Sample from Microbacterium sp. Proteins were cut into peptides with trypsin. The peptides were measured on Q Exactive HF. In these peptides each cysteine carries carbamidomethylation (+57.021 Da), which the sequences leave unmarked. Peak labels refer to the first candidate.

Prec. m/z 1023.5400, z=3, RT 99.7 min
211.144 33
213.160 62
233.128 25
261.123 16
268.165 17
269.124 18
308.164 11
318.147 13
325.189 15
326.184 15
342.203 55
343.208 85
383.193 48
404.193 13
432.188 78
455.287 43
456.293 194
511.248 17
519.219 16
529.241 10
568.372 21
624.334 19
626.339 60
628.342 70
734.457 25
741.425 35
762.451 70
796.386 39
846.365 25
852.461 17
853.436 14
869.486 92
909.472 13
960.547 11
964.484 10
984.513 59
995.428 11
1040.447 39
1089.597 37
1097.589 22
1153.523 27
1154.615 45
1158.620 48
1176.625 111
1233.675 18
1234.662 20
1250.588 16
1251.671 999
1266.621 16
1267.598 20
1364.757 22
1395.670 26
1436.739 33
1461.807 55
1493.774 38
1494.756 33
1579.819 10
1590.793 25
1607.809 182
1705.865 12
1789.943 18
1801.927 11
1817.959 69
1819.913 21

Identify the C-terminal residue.
The residue is arginine (R).

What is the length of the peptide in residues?
Peptide length = 29 residues.

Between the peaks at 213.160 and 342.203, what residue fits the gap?
gap=129.043; residue=glutamate (E); residue mass=129.043

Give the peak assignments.
1251.67,y12
456.29,y4
1607.81,b15
1176.63,b11
869.49,y8
343.21,y3
432.19,int. PYGN
762.45,b7
628.34,y6
1817.96,b17
213.16,b2
626.34,y12^2
984.51,y9
1461.81,y14
342.20,b3
383.19,int. PGLD
1158.62,b11-18
1154.62,y11
455.29,b4
1493.77,b14
1089.60,b10
741.43,y7
1436.74,b13
211.14,int. PI
1590.79,b15-17
734.46,a7
233.13,int. PY-28
1364.76,y13
1097.59,y10
568.37,b5
624.33,int. PGLDQL
1789.94,a17
269.12,int. GNP
511.25,int. PGLDQ
852.46,y8-17
268.17,int. IPG
261.12,int. PY
325.19,int. NPI
326.18,y3-17
909.47,b17^2
318.15,int. PYG
960.55,b9
529.24,int. PYGNP
1579.82,a15

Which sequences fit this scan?
LVELLGHPTESPYGNPIPGLDQLGDLPAR
Estimated probability: 0.99
Alternatives: none found

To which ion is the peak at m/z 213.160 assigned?
What appears at m/z 213.160 is b2, namely the first 2 residues (LV), charge 1+.

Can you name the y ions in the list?
y3, y4, y6, y7, y8, y9, y10, y11, y12, y13 and y14.

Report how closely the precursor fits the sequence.
The theoretical value, m/z 1023.5399, yields a relative error of +0.1 ppm.

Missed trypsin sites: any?
Count: 0.